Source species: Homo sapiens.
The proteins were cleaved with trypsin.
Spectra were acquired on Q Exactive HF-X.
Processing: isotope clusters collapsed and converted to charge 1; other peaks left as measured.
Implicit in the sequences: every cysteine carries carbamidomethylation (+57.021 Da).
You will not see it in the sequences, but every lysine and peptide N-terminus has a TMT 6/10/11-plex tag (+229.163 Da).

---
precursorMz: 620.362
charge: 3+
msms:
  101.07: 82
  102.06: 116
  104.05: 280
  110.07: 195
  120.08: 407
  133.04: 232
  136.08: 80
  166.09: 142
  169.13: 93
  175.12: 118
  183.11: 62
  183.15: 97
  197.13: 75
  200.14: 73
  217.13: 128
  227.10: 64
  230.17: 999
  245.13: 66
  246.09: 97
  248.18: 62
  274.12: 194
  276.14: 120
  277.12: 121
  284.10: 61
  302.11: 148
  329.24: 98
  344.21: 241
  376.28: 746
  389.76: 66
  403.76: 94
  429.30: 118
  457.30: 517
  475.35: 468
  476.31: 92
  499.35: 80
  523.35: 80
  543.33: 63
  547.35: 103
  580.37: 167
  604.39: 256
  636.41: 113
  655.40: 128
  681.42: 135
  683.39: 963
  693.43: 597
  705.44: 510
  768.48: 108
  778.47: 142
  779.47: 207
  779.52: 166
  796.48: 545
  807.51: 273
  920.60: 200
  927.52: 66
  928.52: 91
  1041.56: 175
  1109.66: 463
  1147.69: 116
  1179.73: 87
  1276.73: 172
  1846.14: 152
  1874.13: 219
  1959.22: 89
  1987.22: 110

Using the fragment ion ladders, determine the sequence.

For the precursor at m/z 620.362 in charge state 3+, the neutral mass is 1858.064 Da.

y series from the C-terminal end, starting value H2O + H+ (19.018):
y1 376.28: +357.26 = K(+229.16)
y2 475.35: +99.07 = V
y3 604.39: +129.04 = E
y4 705.44: +101.05 = T
Remainder from the last y ion to MH+: 1153.63 = a gap, left open

b ladder, read from the N-terminal end, beginning with a proton (1.007):
b1 344.21: +343.20 = N with the terminal +229.16
b2 457.30: +113.09 = L/I
b4 683.39: +226.09 = possibly E + P
b5 796.48: +113.09 = L/I
b6 927.52: +131.04 = M
b7 1041.56: +114.04 = N

Given the precursor mass, the b ion at 1041.56 and the y ion at 705.44 break bonds that are 113.08 apart: L/I

From these steps alone: NL{226.09}LMNLTEVK. Any L could be I.

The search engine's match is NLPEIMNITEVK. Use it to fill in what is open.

PE weighs 226.095, for the gap of 226.09.
Its calculated mass is 1858.064 Da, and the precursor gives 1858.064.

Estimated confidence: high
Ions assigned: 230.17: intact tag; 683.39: b4+; 376.28: y1+; 796.48: b5+; 457.30: b2+; 705.44: y4+; 475.35: y2+; 104.05: imm(M); 604.39: y3+; 344.21: b1+; 1041.56: b7+; 778.47: b5-H2O+; 655.40: a4+; 429.30: a2+; 102.06: imm(E); 768.48: a5+; 927.52: b6+